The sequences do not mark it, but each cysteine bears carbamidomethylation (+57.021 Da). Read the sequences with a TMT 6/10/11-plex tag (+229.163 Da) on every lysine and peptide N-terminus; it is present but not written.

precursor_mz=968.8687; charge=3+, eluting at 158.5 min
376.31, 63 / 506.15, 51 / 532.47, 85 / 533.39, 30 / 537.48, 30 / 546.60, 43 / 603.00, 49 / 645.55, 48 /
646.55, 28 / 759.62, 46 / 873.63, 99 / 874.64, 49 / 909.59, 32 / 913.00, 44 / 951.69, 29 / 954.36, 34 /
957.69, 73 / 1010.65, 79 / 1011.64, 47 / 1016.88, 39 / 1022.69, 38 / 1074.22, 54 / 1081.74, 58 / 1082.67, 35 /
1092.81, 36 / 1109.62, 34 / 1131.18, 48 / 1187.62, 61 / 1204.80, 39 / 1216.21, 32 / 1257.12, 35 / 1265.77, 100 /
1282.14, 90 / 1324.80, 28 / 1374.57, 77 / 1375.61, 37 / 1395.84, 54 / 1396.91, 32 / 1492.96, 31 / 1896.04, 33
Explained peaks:
- y1, 376.31
- y3, 532.47
- y4, 645.55
- y5, 759.62
- y6, 873.63
- y7, 1010.65
- y8, 1081.74
- y10, 1324.80
- y11, 1395.84
- y19^2, 1092.81
- y22^2, 1282.14
- b6, 909.59
- b7, 1022.69
- b8, 1109.62
- b17^2, 1016.88
- b9-H2O, 1204.80
- y3 isotope, 533.39
- y6 isotope, 874.64
- y7 isotope, 1011.64
- y8 isotope, 1082.67
- y11 isotope, 1396.91
Peptide candidates: {"IYSQSTLSLSTVANEAHNNLGVK": "99%"}
Modifications: only the fixed ones; Molecular formula: C121[13C]8H212N32[15N]2O41; Calculated mass: 2903.5758 Da; Precursor error: +2.9 ppm; Explained intensity: 54%; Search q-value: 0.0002; Protein match: Calmodulin-regulated spectrin-associated protein 3 (CAMSAP3, Q9P1Y5); Residues: 1044-1066; Species: Homo sapiens; Observed mass: 2903.584 Da

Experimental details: The sample analysed here came from Homo sapiens. Experimental condition: run type: fraction series; strain: Jurkat; material: cells; health: T-cell acute lymphoblastic leukemia cell line; time: 4 hours; tmt channels: vehicle (DMSO) x3, ALV1 1 µM, ALV2 1 µM; fraction: 18. The digestion used trypsin. Which instrument and fragmentation? Orbitrap Fusion Lumos and CID. Fragment tolerance: 0.5 m/z.